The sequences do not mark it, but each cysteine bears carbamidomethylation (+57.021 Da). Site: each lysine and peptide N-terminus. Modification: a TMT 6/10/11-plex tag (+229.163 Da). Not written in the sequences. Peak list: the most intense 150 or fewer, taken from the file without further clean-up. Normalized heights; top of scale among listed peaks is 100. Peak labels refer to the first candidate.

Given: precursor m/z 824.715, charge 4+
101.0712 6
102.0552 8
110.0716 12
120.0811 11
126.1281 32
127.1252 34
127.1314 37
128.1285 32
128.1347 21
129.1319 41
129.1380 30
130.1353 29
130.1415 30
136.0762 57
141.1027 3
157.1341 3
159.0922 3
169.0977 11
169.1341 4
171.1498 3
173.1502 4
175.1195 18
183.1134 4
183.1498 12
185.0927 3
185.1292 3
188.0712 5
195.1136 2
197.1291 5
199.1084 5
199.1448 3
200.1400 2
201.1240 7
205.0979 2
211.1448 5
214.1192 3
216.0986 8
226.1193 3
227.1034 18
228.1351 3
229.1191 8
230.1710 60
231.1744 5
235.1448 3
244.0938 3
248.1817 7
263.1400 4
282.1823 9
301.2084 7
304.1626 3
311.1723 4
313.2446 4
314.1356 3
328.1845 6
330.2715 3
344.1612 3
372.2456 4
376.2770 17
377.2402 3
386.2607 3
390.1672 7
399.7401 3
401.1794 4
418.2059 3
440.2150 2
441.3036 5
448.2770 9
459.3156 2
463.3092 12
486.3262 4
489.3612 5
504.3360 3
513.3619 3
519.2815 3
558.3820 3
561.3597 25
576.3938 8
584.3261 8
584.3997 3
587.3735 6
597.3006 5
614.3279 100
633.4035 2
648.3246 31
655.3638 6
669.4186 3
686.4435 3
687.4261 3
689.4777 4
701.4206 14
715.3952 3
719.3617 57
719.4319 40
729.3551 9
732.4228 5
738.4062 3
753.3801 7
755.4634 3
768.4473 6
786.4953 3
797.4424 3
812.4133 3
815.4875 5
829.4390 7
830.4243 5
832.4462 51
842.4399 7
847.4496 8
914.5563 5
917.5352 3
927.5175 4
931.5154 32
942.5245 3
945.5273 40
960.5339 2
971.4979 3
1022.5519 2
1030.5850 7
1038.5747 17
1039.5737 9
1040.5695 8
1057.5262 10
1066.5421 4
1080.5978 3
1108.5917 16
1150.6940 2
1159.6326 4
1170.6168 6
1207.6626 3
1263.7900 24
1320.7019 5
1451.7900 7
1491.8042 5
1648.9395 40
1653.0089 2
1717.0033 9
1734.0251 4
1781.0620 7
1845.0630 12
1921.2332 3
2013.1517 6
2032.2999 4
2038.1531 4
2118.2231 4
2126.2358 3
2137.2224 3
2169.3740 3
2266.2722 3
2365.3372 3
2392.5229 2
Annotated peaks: 175.1195 y1 +R, 304.1626 y2 +E, 418.2059 y3 +N, 614.3279 y5 +PV, 729.3551 y6 +D, 842.4399 y7 +L, 1057.5262 y9 +SQ, 1170.6168 y10 +I, 1451.7900 y13 +PAI, 2038.1531 y16 +TKQ, 2137.2224 y17 +V, 2266.2722 y18 +E, 2365.3372 y19 +V, 301.2084 b1 +A, 372.2456 b2 +A, 519.2815 b3 +M(+15.99), 648.3246 b4 +E, 719.3617 b5 +A, 832.4462 b6 +L, 931.5154 b7 +V, 1030.5850 b8 +V, 1159.6326 b9 +E, 1717.0033 b12 +VTK, 1845.0630 b13 +Q, 2013.1517 b15 +PA, 2126.2358 b16 +I, 401.1794 y3-NH3, 597.3006 y5-NH3, 584.3261 b4-CH4SO, 655.3638 b5-CH4SO, 768.4473 b6-CH4SO, 1653.0089 b12-CH4SO, 1781.0620 b13-CH4SO, 282.1823 internal PAI, 311.1723 internal PVN, 440.2150 internal PVNE, 558.3820 internal VTK, 587.3735 internal TKQ, 686.4435 internal VTKQ, 687.4261 internal EVTK, 101.0712 immonium Q, 102.0552 immonium E, 230.1710 intact tag, 126.1281 reporter ion, 127.1252 reporter ion, 127.1314 reporter ion, 128.1285 reporter ion, 128.1347 reporter ion, 129.1319 reporter ion, 129.1380 reporter ion, 130.1353 reporter ion, 130.1415 reporter ion, 231.1744 intact tag M+1
Candidate sequences:
1. AAM(+15.99)EALVVEVTKQPAIISQLDPVNER: 99%
Modified residues: oxidation on M3
Elemental formula: C139[13C]8H249N35[15N]2O45S
Monoisotopic mass: 3294.8263 Da
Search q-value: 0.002
Protein's organism: Homo sapiens
Order taken from the database: T11-K12, P14-A15, S18-Q19, P22-V23

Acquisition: Taxonomy: Homo sapiens. Sample conditions: strain: iPSC line with NKX2-1 GFP and SFTPC tdTomato reporters; material: iPSC-derived alveolar epithelial type 2 cells; genotype: doxycycline-inducible KRAS G12D in AAVS1; extract: whole proteome; tmt mix: doxycycline vs vehicle. Digestion of the proteins employed trypsin. Recorded on Q Exactive HF-X. Charge deconvolution was applied to those fragments whose charge was readable.